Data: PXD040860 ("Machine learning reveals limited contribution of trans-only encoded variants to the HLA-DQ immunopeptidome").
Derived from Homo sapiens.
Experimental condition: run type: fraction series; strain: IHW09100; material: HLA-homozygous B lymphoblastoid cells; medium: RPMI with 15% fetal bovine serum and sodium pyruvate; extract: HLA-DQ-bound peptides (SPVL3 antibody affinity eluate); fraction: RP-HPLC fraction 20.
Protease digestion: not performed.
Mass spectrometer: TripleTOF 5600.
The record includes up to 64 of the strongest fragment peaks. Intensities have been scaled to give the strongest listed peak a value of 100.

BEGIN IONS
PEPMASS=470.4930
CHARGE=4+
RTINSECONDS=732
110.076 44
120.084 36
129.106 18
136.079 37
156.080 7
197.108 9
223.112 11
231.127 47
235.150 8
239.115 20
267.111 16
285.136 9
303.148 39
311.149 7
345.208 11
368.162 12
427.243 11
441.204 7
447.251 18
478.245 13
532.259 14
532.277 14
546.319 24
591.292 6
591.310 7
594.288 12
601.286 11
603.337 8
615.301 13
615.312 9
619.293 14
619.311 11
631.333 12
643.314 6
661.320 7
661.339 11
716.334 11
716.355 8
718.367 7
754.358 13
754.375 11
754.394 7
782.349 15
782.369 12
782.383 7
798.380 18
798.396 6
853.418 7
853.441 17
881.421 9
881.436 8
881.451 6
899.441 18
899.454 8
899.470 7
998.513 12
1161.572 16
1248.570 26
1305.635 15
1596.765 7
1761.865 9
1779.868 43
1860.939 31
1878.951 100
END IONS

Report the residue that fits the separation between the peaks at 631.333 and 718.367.
It works out to 87.034, which fits serine (S) (residue mass 87.032).

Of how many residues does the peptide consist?
The peptide has 16 residues.

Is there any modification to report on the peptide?
No modifications to list.

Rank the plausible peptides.
VGRNFGSYVTHETKHF
Reliability: 0.99

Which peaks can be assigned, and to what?
129.106 = a2; 285.136 = y2-18; 303.148 = y2; 368.162 = THE internal; 427.243 = b4; 532.277 = y4; 601.286 = b11-17^2; 603.337 = a6; 631.333 = b6; 643.314 = y5-18; 661.339 = y5; 716.334 = b13-17^2; 718.367 = b7; 798.396 = y6; 853.418 = y14-17^2; 853.441 = a8; 881.421 = b8; 899.441 = y7; 998.513 = y8; 1161.572 = y9; 1305.635 = y11; 1761.865 = y15-18; 1779.868 = y15; 1878.951 = prec